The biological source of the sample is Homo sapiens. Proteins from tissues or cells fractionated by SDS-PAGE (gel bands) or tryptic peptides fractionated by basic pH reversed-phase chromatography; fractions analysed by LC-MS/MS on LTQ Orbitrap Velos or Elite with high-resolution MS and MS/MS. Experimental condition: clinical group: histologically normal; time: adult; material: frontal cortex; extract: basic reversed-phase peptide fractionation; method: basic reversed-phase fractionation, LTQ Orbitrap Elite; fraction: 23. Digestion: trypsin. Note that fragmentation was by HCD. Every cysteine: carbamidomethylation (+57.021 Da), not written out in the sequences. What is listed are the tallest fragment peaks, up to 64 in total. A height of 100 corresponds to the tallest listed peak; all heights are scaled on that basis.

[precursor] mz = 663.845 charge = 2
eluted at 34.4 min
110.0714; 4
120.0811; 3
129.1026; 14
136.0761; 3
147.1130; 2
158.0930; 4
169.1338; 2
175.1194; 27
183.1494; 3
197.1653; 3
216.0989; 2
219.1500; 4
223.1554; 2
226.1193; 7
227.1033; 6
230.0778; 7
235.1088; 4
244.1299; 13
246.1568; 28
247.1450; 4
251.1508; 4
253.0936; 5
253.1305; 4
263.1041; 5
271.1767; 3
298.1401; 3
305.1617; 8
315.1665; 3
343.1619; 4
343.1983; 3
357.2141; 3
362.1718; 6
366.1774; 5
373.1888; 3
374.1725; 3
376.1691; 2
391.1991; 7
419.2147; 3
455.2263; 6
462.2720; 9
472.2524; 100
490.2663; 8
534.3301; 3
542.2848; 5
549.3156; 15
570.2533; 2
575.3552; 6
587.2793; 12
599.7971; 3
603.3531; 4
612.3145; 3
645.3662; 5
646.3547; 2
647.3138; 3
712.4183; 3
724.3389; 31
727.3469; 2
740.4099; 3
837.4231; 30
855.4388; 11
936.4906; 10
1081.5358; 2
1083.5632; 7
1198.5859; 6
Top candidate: KDFVLHDPEAR
Conf.: very strong, 99%
Mods: none | Formula: C59H91N17O18 | Monoisotopic mass: 1325.6728 Da | Matched intensity: 80% | Cleavages seen: 9 of 10 | Species: Homo sapiens | Observed mass: 1325.675 Da
What each peak is:
| m/z | ion |
|---|---|
| 175.1194 | y1+ |
| 246.1568 | y2+ |
| 472.2524 | y4+ |
| 587.2793 | y5+ |
| 724.3389 | y6+ |
| 837.4231 | y7+ |
| 419.2147 | y7++ |
| 936.4906 | y8+ |
| 1083.5632 | y9+ |
| 542.2848 | y9++ |
| 1198.5859 | y10+ |
| 599.7971 | y10++ |
| 244.1299 | b2+ |
| 391.1991 | b3+ |
| 490.2663 | b4+ |
| 603.3531 | b5+ |
| 740.4099 | b6+ |
| 855.4388 | b7+ |
| 1081.5358 | b9+ |
| 158.0930 | y1-NH3+ |
| 455.2263 | y4-NH3+ |
| 570.2533 | y5-NH3+ |
| 226.1193 | b2-H2O+ |
| 227.1033 | b2-NH3+ |
| 373.1888 | b3-H2O+ |
| 374.1725 | b3-NH3+ |
| 462.2720 | a4+ |
| 575.3552 | a5+ |
| 712.4183 | a6+ |
| 219.1500 | internal FV-CO |
| 223.1554 | internal LH-CO |
| 235.1088 | internal DF-CO |
| 247.1450 | internal FV |
| 251.1508 | internal LH |
| 253.0936 | internal HD |
| 263.1041 | internal DF |
| 298.1401 | internal PEA |
| 362.1718 | internal DFV |
| 366.1774 | internal LHD |
| 110.0714 | imm. H |
| 120.0811 | imm. F |